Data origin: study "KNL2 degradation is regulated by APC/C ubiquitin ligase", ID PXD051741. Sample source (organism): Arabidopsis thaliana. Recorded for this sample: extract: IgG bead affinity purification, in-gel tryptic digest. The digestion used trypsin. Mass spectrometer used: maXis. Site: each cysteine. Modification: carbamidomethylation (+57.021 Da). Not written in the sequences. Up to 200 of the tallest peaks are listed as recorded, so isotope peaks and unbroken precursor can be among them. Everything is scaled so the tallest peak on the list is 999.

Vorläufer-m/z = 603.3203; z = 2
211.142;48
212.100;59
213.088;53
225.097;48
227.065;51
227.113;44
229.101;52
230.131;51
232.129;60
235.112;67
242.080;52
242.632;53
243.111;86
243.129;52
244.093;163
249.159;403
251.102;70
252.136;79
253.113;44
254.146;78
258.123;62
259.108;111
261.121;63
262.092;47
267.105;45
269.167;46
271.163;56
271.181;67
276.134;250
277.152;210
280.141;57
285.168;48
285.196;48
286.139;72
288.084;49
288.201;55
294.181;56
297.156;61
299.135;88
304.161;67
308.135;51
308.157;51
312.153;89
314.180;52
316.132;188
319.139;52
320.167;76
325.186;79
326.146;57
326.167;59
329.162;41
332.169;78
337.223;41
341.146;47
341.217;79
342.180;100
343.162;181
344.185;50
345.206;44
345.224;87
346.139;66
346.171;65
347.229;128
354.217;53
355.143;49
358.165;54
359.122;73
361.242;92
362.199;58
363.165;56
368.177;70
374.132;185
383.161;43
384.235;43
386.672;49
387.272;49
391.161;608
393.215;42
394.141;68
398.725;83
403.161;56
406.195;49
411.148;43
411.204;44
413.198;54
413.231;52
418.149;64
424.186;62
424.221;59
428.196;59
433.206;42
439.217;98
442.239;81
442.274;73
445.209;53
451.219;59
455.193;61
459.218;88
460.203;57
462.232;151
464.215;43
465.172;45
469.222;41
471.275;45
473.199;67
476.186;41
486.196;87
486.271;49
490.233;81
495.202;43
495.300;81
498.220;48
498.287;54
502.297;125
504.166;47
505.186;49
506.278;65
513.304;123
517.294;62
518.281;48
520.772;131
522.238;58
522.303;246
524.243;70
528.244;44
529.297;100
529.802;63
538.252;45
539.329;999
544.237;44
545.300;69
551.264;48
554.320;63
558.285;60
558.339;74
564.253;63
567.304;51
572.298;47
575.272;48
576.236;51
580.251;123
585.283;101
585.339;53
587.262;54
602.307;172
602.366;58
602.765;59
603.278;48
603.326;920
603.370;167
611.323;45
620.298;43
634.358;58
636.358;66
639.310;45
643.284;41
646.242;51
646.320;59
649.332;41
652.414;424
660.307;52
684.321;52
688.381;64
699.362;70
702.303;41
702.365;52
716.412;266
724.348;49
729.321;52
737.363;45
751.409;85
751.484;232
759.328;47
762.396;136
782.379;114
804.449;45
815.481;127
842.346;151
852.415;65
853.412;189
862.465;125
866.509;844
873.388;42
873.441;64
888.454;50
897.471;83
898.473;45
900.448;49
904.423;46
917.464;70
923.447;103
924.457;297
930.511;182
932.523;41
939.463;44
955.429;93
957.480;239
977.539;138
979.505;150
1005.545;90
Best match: FQDVLPAM[Oxidation]IR [probable]
Bonds covered: 5 of 9
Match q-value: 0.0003
Annotation:
| m/z | ion |
|---|---|
| 288.201 | y2+ |
| 506.278 | y4+ |
| 716.412 | y6+ |
| 815.481 | y7+ |
| 930.511 | y8+ |
| 276.134 | b2+ |
| 391.161 | b3+ |
| 490.233 | b4+ |
| 271.181 | y2-NH3+ |
| 539.329 | y5-CH4SO+ |
| 652.414 | y6-CH4SO+ |
| 751.484 | y7-CH4SO+ |
| 866.509 | y8-CH4SO+ |
| 520.772 | y9-H2O++ |
| 258.123 | b2-H2O+ |
| 259.108 | b2-NH3+ |
| 374.132 | b3-NH3+ |
| 473.199 | b4-NH3+ |
| 363.165 | a3+ |
| 462.232 | a4+ |